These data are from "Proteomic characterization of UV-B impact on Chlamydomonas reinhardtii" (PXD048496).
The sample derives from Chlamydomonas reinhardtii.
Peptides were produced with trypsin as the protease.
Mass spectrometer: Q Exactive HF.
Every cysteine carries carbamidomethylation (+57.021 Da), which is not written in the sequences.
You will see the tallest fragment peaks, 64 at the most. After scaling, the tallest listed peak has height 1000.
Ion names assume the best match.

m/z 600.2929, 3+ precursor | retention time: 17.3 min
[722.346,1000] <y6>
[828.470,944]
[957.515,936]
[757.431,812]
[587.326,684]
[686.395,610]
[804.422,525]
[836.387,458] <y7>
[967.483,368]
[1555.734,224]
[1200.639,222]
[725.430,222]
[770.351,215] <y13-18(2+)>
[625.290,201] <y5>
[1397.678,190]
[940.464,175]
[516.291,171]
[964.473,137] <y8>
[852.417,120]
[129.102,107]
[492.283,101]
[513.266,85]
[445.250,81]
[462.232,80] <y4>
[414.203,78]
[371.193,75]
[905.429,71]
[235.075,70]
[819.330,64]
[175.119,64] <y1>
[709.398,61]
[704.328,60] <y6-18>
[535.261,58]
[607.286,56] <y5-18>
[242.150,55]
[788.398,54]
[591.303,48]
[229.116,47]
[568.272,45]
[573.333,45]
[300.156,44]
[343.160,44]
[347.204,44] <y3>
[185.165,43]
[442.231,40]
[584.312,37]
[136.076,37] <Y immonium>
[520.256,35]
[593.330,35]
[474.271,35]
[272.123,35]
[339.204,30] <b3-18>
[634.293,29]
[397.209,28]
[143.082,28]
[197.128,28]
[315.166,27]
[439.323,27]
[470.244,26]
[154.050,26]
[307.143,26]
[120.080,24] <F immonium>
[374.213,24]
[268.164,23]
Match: KLDDSEFKNPYDTAR
Chance of being right: 0.99
Modifications: none
Molecular formula: C78H119N21O28
Bond coverage: 7 of 14
Protein match: RRM domain-containing protein (CHLRE_01g026450v5, A8HQ72)
Location: 225-239
Measured neutral mass: 1797.857 Da
Residues the ladder does not order: K1-F7, T13-A14
Likely interfering peptide: AAVEAAVAAAQAR (2+, m/z 599.83): b2 (143.082) | b3 (242.150) | b4 (371.193) | y3 (374.213) | b5 (442.231) | y4 (445.250) | b6 (513.266) | y5 (516.291) | y6 (587.326) | y7 (686.395) | y8 (757.431) | y9 (828.470) | y10 (957.515)